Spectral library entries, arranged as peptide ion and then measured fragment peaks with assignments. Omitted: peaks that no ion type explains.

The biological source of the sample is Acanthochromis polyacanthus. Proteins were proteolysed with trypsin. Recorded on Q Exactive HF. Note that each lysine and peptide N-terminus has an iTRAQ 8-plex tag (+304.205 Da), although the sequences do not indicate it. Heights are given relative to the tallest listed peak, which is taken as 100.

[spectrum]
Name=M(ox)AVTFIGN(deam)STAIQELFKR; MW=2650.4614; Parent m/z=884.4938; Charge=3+
101.072  12.5 = Imm-Q
175.119  100.0 = y1
272.161  11.0 = int(AVT)
305.211  72.9 = whole tag
452.248  66.0 = b1
459.285  32.6 = b2-CH4SO
495.284  12.4 = a2
523.282  38.8 = b2
558.356  53.6 = b3-CH4SO
594.354  11.6 = a3
607.414  13.4 = y2
622.348  41.4 = b3
659.396  13.9 = b4-CH4SO
705.392  15.4 = b4-H2O
723.399  32.3 = b4
748.938  15.8 = y10²⁺
754.489  8.6 = y3
806.467  33.5 = y11²⁺
852.457  10.3 = b5-H2O
867.570  42.6 = y4
870.458  38.8 = b5
919.553  25.3 = b6-CH4SO
983.547  36.4 = b6
996.611  35.4 = y5
1091.603  15.4 = y17-H2O²⁺
1124.671  46.5 = y6
1155.582  26.7 = b8
1237.742  28.1 = y7
1308.786  10.8 = y8
1409.833  9.5 = y9
1668.900  32.0 = y12
Confidence: fairly confident

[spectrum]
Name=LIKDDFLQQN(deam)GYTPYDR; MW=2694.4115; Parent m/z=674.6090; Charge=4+
101.071  42.1 = Imm-Q
112.087  5.6 = Imm-R-NH3
136.076  75.2 = Imm-Y
158.092  6.6 = y1-NH3
175.119  84.9 = y1
233.129  9.7 = int(PY-CO)
237.123  5.8 = int(YT-CO)
242.150  11.8 = int(LQ)
257.124  7.2 = int(QQ)
261.123  5.3 = int(PY)
261.158  2.8 = int(FL)
265.117  5.6 = int(YT)
273.118  5.9 = y2-NH3
275.634  7.2 = y4²⁺
290.146  7.8 = y2
305.210  25.0 = whole tag
376.150  6.4 = int(PYD)
378.128  5.1 = int(DDF)
390.298  7.9 = a1
418.294  65.1 = b1
436.184  2.5 = y3-NH3
453.210  15.0 = y3
482.341  2.9 = b3²⁺
531.380  19.5 = b2
533.237  16.6 = y4-NH3
539.855  6.5 = b4²⁺
550.262  100.0 = y4
597.369  38.7 = b5²⁺
651.311  33.3 = y5
663.357  9.6 = int(KDD)
670.903  23.1 = b6²⁺
727.437  8.7 = b7²⁺
776.440  8.1 = int(IKDD)
791.469  2.8 = b8²⁺
814.370  13.3 = y6
871.394  40.6 = y7
968.406  6.4 = y8-H2O
969.392  7.0 = y8-NH3
986.420  46.4 = y8
1096.464  6.6 = y9-H2O
1097.449  14.2 = y9-NH3
1114.477  14.1 = y9
1225.505  2.7 = y10-NH3
Confidence: confident